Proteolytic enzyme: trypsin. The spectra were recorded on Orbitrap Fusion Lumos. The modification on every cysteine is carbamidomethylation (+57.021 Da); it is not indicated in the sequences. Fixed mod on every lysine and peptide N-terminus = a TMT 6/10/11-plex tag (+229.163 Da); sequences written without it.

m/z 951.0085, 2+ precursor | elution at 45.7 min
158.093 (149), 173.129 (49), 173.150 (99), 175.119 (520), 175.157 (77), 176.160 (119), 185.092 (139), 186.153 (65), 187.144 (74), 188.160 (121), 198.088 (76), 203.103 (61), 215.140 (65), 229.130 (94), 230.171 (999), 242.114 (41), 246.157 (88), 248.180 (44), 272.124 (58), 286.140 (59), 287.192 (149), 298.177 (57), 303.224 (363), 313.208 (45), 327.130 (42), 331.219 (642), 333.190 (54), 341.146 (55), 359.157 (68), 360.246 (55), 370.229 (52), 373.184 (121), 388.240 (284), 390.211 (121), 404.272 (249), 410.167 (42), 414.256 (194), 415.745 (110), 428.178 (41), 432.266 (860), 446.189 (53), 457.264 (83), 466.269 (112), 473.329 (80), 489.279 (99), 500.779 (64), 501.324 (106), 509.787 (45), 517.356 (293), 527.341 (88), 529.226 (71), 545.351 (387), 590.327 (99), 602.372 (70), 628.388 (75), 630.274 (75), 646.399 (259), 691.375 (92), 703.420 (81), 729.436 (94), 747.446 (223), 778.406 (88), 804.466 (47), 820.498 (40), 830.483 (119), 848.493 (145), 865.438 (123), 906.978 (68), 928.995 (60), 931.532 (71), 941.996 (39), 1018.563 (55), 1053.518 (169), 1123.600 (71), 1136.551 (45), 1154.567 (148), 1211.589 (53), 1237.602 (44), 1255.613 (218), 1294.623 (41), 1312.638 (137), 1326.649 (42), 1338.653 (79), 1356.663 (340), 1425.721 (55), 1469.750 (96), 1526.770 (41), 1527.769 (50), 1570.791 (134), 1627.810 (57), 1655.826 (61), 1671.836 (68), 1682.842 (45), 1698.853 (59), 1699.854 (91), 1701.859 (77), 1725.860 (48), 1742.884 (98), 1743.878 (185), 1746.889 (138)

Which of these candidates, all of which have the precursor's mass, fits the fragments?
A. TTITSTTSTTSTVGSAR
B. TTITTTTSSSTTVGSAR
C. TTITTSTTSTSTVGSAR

B: TTITTTTSSSTTVGSAR. Looking at matched b and y ions, we get 17 for A, 22 for B and 20 for C.

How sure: 0.99
Explained peaks: y1-NH3 (158.09), y1 (175.12), internal TT-H2O (185.09), internal TI-CO (187.14), internal TT (203.10), internal TI (215.14), y2-NH3 (229.13), intact tag (230.17), y2 (246.16), a1 (303.22), b1 (331.22), y3 (333.19), y4-NH3 (373.18), y4 (390.21), a2 (404.27), b2-H2O (414.26), b2 (432.27), y5 (489.28), a3 (517.36), b3-H2O (527.34), b3 (545.35), y6 (590.33), b4-H2O (628.39), b4 (646.40), y7 (691.38), b5-H2O (729.44), b5 (747.45), y8 (778.41), a6 (820.50), b6-H2O (830.48), b6 (848.49), y9 (865.44), b7-H2O (931.53), parent-H2O²⁺ (942.00), b8-H2O (1018.56), y11 (1053.52), b9 (1123.60), y12-H2O (1136.55), y12 (1154.57), y13-H2O (1237.60), y13 (1255.61), y14-H2O (1338.65), y14 (1356.66), y15 (1469.75), y16 (1570.79)